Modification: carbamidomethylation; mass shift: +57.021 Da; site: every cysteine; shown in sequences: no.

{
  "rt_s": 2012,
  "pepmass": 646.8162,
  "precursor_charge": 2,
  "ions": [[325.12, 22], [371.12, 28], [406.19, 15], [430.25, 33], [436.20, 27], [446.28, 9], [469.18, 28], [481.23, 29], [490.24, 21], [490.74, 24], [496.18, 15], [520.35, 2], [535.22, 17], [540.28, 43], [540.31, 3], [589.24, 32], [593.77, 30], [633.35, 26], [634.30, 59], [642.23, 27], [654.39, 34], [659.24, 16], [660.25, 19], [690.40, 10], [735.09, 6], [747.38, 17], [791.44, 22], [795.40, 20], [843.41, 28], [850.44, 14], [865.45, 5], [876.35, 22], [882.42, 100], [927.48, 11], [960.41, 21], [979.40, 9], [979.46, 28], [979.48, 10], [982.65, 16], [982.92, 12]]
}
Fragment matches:
406.19: y3
535.22: y4
634.30: y5
882.42: y7
979.46: y8
490.24: y8^2+
481.23: y8-H2O^2+
490.74: y8^2+ isotope
Top candidate: VDVPTFVEACR
How sure: secure
Monoisotopic mass: 1291.6231 Da
Error: -4.0 ppm
Bonds covered: 5 of 10
Organism: Chlamydomonas reinhardtii

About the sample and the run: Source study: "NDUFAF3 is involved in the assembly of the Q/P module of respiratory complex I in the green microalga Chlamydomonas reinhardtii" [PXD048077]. Source species: Chlamydomonas reinhardtii. Recorded for this sample: material: purified mitochondria; extract: immunoprecipitation eluate. Proteins were digested with trypsin. The experiment used Q Exactive as its mass spectrometer.